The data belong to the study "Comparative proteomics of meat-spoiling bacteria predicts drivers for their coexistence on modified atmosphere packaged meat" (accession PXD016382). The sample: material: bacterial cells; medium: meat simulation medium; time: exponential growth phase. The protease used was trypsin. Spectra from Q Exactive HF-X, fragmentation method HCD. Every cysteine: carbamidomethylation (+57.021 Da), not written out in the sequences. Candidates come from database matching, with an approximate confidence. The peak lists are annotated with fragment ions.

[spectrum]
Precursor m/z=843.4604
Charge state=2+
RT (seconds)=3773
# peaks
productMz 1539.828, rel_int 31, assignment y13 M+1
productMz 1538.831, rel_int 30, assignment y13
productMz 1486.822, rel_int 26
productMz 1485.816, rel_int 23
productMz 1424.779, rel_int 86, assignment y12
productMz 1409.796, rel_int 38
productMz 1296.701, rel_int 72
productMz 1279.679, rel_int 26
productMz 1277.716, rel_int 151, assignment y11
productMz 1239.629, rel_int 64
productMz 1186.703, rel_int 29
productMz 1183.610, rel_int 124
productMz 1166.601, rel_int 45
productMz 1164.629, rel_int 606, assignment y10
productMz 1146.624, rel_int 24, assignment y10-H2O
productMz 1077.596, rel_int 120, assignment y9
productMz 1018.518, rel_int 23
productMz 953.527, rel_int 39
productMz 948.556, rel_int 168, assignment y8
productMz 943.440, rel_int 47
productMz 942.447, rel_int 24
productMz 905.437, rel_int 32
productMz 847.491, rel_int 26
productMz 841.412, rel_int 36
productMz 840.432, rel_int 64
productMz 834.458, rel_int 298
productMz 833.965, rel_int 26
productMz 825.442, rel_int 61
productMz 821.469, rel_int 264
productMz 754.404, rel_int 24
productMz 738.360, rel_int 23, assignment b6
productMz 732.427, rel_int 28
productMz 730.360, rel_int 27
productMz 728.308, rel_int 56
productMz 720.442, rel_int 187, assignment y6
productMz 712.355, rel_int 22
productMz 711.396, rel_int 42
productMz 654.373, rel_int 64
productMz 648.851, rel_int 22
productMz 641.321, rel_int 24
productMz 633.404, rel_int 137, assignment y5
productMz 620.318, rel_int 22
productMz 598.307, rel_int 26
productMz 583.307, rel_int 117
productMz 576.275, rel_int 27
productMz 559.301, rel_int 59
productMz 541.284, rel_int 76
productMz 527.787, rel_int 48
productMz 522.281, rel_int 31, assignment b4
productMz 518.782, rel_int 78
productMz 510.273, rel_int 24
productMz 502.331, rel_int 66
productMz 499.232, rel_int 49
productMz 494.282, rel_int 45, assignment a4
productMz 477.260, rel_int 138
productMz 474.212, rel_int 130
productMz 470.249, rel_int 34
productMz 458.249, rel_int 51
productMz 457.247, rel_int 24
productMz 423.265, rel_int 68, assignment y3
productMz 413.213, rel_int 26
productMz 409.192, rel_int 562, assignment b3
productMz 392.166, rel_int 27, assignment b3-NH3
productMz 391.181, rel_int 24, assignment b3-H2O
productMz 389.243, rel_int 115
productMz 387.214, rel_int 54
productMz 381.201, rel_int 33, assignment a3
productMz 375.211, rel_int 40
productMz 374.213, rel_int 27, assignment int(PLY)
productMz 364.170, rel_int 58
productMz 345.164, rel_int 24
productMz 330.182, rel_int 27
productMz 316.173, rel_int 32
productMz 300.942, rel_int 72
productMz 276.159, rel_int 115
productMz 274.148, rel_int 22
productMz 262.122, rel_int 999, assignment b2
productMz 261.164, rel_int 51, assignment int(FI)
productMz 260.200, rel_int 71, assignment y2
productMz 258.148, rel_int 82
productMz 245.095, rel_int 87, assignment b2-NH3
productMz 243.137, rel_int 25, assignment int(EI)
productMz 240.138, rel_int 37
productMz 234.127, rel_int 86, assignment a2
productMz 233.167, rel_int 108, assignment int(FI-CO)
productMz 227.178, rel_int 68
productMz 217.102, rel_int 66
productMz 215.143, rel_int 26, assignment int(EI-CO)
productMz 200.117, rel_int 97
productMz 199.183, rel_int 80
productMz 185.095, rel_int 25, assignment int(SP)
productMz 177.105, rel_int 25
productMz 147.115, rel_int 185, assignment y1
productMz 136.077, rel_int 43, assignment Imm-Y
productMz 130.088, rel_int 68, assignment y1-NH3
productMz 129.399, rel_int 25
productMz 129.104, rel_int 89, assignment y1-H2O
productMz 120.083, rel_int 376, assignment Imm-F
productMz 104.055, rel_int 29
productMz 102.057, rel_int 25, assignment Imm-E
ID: FNFISEIDSPLYLK (0.90)
Modified residues: none; Chemical formula: C81H120N16O23; Error: +20.8 ppm; Species: Carnobacterium maltaromaticum; Observed mass: 1684.906 Da; Order taken from the database: I7-D8, P10-L11